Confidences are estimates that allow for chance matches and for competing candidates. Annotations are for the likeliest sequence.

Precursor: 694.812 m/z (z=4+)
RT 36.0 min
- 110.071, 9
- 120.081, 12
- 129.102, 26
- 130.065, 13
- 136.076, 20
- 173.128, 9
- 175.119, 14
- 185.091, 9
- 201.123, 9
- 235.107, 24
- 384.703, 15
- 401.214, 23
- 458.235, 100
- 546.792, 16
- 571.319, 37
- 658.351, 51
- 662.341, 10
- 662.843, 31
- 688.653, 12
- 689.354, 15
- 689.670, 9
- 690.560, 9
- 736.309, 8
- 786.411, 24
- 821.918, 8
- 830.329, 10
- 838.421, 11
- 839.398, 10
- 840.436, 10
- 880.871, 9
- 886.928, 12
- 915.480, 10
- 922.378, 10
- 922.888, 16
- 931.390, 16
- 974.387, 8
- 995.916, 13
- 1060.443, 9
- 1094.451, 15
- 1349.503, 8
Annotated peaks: 110.071 imm H, 120.081 imm F, 173.128 int. SL-28, 175.119 y_1, 201.123 int. SL, 235.107 a_2, 384.703 y_7-18^2, 401.214 y_3, 458.235 y_4, 571.319 y_5, 658.351 y_6, 690.560 parent-17^4, 786.411 y_7, 821.918 y_14^2, 830.329 b_7, 880.871 b_15^2, 922.888 b_16-17^2, 931.390 b_16^2, 974.387 b_9, 995.916 b_17^2, 1094.451 b_19-18^2, 1349.503 b_12
Proposed peptide: DFSDHLDSGC(cam)SQKPWTEQSLGPER (prob. 99%)
Mods: carbamidomethylation on C10 | Chemical formula: C117H174N34O43S | Intensity explained: 65% | Measured neutral mass: 2775.219 Da

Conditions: Experimental condition: run type: standard. Acquired with HCD fragmentation. No biological sample was used; the peptides were synthesised.